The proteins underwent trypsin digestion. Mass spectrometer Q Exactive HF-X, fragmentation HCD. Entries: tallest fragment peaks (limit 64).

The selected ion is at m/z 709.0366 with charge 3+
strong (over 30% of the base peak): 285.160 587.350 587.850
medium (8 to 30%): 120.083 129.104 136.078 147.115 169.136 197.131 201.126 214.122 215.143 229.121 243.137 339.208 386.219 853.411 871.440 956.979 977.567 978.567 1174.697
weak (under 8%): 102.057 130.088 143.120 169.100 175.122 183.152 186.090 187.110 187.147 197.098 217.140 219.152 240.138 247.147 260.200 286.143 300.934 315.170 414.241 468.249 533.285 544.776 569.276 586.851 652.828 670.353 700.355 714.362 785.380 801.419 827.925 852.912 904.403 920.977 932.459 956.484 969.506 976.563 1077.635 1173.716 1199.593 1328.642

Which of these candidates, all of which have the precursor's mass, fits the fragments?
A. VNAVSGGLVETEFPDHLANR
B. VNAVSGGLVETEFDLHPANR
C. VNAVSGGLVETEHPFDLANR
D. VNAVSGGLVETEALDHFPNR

D, peptide VNAVSGGLVETEALDHFPNR.

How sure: 0.99
Peak assignments:
102.057,Imm-E
120.083,Imm-F
175.122,y1
197.098,b2-NH3
214.122,b2
285.160,b3
315.170,int AVSG
386.219,y3
533.285,y4
670.353,y5
714.362,y12++
785.380,y6
827.925,y15++
871.440,y16++
920.977,y17++
956.484,y18++
956.979,y18++ iso1
969.506,y8
1199.593,y10
1328.642,y11